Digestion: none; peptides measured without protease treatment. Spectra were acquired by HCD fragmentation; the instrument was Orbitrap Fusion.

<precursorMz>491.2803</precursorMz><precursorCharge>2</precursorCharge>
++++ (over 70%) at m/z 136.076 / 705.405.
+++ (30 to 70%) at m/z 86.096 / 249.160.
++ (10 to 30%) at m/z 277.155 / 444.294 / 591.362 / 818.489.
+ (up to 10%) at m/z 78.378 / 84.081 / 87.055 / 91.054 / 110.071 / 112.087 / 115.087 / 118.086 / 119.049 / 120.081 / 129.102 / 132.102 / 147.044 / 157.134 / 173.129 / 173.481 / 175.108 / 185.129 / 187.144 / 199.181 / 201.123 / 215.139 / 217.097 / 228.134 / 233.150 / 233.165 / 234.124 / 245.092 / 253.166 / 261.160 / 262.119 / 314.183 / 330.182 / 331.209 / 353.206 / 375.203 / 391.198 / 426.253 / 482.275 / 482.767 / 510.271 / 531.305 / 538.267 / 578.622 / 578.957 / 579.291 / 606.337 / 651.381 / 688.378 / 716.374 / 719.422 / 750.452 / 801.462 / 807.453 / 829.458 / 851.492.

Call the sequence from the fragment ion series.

The precursor, m/z 491.2803 with charge state 2+, has neutral mass 980.546 Da.

Stepping through the y ions from the C-terminus, beginning from water plus a proton (19.018):
y1 118.086: +99.068 = V
y2 175.108: +57.022 = G
y3 331.209: +156.101 = R
y4 444.294: +113.085 = L/I
y5 591.362: +147.068 = F
y6 705.405: +114.043 = N
y7 818.489: +113.084 = L/I
From the last y ion to the whole peptide (MH+): 163.06 = Y

b series (read from the N-terminus; start 1.007, a proton):
b2 277.155: +276.148 = a gap consistent with L/I + Y
b3 391.198: +114.043 = N
b4 538.267: +147.069 = F
b6 807.453: +269.186 = a gap consistent with L/I + R
What remains between the final b ion and the whole peptide (MH+, less water)? 156.09 = a gap consistent with R, or G + V

The matched peptide is YLNFIRGV, calculated mass 980.544 Da. The ladders do not distinguish L from I.

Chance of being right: 0.99
Peak annotations:
86.10 → imm L/I
87.06 → imm N
112.09 → imm R-NH3
118.09 → y1
120.08 → imm F
136.08 → imm Y
175.11 → y2
228.13 → LN internal
233.17 → FI-CO internal
234.12 → NF-CO internal
249.16 → a2
261.16 → FI internal
262.12 → NF internal
277.16 → b2
314.18 → y3-NH3
331.21 → y3
353.21 → y6++
375.20 → LNF internal
391.20 → b3
444.29 → y4
482.28 → precursor-H2O++
482.77 → precursor-NH3++
510.27 → a4
531.31 → NFIR internal
538.27 → b4
591.36 → y5
688.38 → y6-NH3
705.41 → y6
801.46 → y7-NH3
807.45 → b6
818.49 → y7